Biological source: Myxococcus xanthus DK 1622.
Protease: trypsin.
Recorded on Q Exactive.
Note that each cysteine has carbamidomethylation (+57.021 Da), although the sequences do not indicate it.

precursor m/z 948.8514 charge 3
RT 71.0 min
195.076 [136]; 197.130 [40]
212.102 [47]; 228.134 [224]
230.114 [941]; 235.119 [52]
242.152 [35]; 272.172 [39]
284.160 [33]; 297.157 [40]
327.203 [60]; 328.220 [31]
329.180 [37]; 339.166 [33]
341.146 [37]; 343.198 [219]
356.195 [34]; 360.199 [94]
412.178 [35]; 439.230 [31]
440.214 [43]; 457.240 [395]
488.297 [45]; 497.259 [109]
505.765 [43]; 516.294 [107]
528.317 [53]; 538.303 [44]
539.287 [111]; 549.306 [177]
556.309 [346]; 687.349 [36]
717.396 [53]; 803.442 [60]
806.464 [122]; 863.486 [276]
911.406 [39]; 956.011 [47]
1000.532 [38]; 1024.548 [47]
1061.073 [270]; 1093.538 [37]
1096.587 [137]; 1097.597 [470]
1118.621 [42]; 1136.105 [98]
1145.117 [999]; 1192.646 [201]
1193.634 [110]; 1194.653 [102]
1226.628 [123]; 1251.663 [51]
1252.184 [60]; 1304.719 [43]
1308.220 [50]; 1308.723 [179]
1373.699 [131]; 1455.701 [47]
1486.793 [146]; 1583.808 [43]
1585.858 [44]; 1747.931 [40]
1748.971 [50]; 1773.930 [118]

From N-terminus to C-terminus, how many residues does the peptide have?
Residue count: 26.

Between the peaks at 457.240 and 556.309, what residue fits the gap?
Between the peaks lies a gap of 99.069, matching valine (V), for which the residue mass is 99.068.

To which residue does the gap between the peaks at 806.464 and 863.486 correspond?
A gap of 57.022 fits glycine (G), residue mass 57.021.

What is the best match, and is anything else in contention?
TQLNVPAPLHSTVLFEPHGPLVHANR, firm

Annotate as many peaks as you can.
VP internal	197.130
b2-H2O	212.102
LN internal	228.134
b2	230.114
PH internal	235.119
QL internal	242.152
LNV internal	327.203
b3	343.198
QLN internal	356.195
y3	360.199
b4-H2O	439.230
b4-NH3	440.214
b4	457.240
y4	497.259
PAPLH internal	516.294
a5	528.317
b5-H2O	538.303
b5-NH3	539.287
y10++	549.306
b5	556.309
b8-H2O	803.442
y7	806.464
y8	863.486
y17++	956.011
y19++	1061.073
y20++	1096.587
y10	1097.597
y21-H2O++	1136.105
y21++	1145.117
y22++	1194.653
y11	1226.628
y23++	1251.663
y24++	1308.220
y12	1373.699
y13	1486.793
y14	1585.858
b16	1747.931
y16	1773.930

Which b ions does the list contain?
b2, b3, b4, b5 and b16.